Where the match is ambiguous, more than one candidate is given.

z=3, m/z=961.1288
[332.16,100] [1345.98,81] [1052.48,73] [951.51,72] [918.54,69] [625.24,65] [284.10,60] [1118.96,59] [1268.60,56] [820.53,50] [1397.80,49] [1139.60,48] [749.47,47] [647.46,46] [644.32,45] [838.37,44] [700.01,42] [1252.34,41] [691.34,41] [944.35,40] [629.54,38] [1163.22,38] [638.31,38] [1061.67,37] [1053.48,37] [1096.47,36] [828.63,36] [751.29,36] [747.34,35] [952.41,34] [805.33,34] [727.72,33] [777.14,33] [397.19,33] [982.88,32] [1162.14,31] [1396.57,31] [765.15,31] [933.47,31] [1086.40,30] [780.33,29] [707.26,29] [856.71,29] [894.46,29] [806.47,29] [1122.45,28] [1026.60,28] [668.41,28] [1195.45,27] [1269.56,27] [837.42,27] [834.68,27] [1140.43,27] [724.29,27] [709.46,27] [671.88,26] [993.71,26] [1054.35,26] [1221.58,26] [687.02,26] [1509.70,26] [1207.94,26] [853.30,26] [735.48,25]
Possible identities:
1. ICDFS[Phospho]NASKPQTIQESTGGIVEVLHK (75%)
2. ICDFSNAS[Phospho]KPQTIQESTGGIVEVLHK (20%)
Fragment ions (best match):
[332.16,100](b(3)) [1345.98,81](n/a) [1052.48,73](y(10)) [951.51,72](y(9)) [918.54,69](y(17) 2+) [625.24,65](y(5)) [284.10,60](y(2)) [1118.96,59](y(21) 2+) [1268.60,56](y(12)) [820.53,50](n/a) [1397.80,49](n/a) [1139.60,48](y(11)) [749.47,47](n/a) [647.46,46](n/a) [644.32,45](n/a) [838.37,44](n/a) [700.01,42](n/a) [1252.34,41](n/a) [691.34,41](n/a) [944.35,40](n/a) [629.54,38](n/a) [1163.22,38](n/a) [638.31,38](n/a) [1061.67,37](y(20) 2+) [1053.48,37](y(10) 13C) [1096.47,36](n/a) [828.63,36](n/a) [751.29,36](n/a) [747.34,35](n/a) [952.41,34](y(9) 13C) [805.33,34](n/a) [727.72,33](n/a) [777.14,33](n/a) [397.19,33](y(3)) [982.88,32](y(18) 2+) [1162.14,31](n/a) [1396.57,31](y(13)) [765.15,31](n/a) [933.47,31](n/a) [1086.40,30](n/a) [780.33,29](n/a) [707.26,29](y(6)-NH3) [856.71,29](y(24)-H3PO4 3+) [894.46,29](y(8)) [806.47,29](n/a) [1122.45,28](n/a) [1026.60,28](n/a) [668.41,28](n/a) [1195.45,27](n/a) [1269.56,27](y(12) 13C) [837.42,27](y(7)) [834.68,27](n/a) [1140.43,27](y(11) 13C) [724.29,27](y(6)) [709.46,27](n/a) [671.88,26](n/a) [993.71,26](n/a) [1054.35,26](n/a) [1221.58,26](n/a) [687.02,26](b(12) 2+) [1509.70,26](y(14)) [1207.94,26](n/a) [853.30,26](n/a) [735.48,25](n/a)

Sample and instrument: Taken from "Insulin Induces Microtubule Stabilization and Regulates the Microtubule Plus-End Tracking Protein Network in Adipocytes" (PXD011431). Species listed for the study: Rattus norvegicus and Mus musculus. The fragment scans are low resolution (about ±0.5 m/z).